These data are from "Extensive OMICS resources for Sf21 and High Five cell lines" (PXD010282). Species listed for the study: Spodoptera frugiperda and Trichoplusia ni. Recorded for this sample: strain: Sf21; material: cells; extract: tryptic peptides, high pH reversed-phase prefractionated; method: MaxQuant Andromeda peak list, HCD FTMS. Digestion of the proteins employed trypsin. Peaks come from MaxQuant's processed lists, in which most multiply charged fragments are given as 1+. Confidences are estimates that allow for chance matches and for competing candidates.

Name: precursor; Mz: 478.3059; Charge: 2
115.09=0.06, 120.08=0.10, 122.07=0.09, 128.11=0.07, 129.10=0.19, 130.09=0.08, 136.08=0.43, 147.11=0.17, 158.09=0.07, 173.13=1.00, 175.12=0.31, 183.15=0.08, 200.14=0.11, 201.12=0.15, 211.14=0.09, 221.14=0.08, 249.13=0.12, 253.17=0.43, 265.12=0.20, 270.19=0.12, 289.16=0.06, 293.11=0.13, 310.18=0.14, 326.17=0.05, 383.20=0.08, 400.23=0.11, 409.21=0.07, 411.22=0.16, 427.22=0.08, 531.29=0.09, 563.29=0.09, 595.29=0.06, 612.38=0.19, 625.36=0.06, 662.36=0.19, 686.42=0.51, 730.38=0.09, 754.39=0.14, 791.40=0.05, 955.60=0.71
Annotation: 158.09 -> y1-NH3 | 175.12 -> y1 | 253.17 -> b2-NH3 | 270.19 -> b2 | 686.42 -> y6 | 955.60 -> precursor
ID: LRPLTLSR
Chance of being right: 0.60
Measured neutral mass: 954.597 Da